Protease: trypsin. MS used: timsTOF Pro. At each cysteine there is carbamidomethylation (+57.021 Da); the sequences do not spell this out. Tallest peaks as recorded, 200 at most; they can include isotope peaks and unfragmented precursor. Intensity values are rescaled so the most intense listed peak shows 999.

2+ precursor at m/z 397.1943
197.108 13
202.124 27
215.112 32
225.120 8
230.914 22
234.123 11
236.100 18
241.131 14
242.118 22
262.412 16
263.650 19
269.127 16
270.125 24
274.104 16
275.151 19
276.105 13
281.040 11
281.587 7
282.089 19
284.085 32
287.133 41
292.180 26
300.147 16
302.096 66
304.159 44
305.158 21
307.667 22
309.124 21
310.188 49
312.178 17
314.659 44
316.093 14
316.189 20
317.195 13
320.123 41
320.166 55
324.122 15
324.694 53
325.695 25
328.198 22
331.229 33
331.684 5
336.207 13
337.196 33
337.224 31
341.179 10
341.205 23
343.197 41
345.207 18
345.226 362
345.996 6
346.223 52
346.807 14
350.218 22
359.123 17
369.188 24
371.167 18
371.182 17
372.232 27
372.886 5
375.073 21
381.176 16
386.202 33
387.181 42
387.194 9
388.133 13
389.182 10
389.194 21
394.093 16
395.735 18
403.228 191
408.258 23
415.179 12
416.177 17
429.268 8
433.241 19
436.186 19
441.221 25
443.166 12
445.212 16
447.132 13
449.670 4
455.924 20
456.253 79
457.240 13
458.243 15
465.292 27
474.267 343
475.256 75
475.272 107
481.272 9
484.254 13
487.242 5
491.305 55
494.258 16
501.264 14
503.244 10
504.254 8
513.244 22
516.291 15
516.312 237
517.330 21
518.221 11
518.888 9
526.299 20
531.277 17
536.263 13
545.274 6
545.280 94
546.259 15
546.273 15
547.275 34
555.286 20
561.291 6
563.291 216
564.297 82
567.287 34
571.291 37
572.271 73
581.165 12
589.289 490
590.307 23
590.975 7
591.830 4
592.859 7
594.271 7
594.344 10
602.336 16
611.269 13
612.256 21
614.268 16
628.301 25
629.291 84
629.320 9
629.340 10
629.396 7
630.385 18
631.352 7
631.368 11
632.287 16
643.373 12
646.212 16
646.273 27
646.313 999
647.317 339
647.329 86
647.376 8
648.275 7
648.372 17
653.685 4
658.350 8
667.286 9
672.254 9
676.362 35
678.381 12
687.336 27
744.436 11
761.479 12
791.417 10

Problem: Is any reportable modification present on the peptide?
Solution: No, none.

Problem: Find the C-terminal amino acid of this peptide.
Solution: Arginine, written R.

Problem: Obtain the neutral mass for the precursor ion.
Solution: A neutral mass of 792.374 Da follows from (m/z − 1.00728) × 2.

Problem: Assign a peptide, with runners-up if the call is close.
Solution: FGDELGR
Assignment confidence: 0.95

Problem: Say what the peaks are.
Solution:
  215.112 y2-17
  284.085 internal-GDE-18
  302.096 internal-GDE
  314.659 y6-18^2+
  320.123 b3
  328.198 y3-17
  345.226 y3
  415.179 internal-GDEL
  456.253 y4-18
  457.240 y4-17
  474.267 y4
  475.272 y4 isotope
  572.271 y5-17
  589.289 y5
  628.301 y6-18
  629.291 y6-17
  646.313 y6
  647.317 y6 isotope
Probable second peptide in the scan: RYKDILVER (3+, m/z 397.90): y2 304.159, y3 403.228, y4 516.312, b4 563.291, y5 629.396